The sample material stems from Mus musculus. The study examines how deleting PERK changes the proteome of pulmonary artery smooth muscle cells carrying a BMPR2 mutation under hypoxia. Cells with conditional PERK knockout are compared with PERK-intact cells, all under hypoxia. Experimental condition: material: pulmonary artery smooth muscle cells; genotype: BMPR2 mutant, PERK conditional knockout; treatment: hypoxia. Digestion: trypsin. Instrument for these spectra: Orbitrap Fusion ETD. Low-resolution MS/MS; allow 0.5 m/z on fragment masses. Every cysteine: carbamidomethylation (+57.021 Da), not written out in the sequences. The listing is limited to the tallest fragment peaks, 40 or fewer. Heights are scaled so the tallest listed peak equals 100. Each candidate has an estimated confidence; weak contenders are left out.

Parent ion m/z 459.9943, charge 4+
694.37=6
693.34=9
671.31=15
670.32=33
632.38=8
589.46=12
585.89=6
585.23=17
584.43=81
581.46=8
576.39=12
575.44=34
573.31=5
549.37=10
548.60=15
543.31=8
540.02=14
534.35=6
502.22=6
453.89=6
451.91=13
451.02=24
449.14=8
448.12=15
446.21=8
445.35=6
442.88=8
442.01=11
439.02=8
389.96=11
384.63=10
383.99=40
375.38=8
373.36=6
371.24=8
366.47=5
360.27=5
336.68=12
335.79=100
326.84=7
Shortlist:
#1 QRPASLVQDTAPAETPR [high]
Chemical formula: C77H129N25O27
Precursor error: -0.5 ppm
Organism: Mus musculus
Measured neutral mass: 1835.948 Da
Explained peaks:
694.37=6 n/a
693.34=9 y(13)^2+
671.31=15 y(6) 13C
670.32=33 y(6)
632.38=8 n/a
589.46=12 n/a
585.89=6 n/a
585.23=17 n/a
584.43=81 b(11)^2+
581.46=8 n/a
576.39=12 n/a
575.44=34 b(11)-H2O^2+
573.31=5 y(5)
549.37=10 n/a
548.60=15 n/a
543.31=8 y(10)^2+
540.02=14 n/a
534.35=6 n/a
502.22=6 y(4)
453.89=6 n/a
451.91=13 n/a
451.02=24 n/a
449.14=8 n/a
448.12=15 n/a
446.21=8 n/a
445.35=6 n/a
442.88=8 n/a
442.01=11 n/a
439.02=8 n/a
389.96=11 n/a
384.63=10 n/a
383.99=40 n/a
375.38=8 n/a
373.36=6 y(3)
371.24=8 y(7)^2+
366.47=5 n/a
360.27=5 n/a
336.68=12 n/a
335.79=100 y(6)^2+
326.84=7 n/a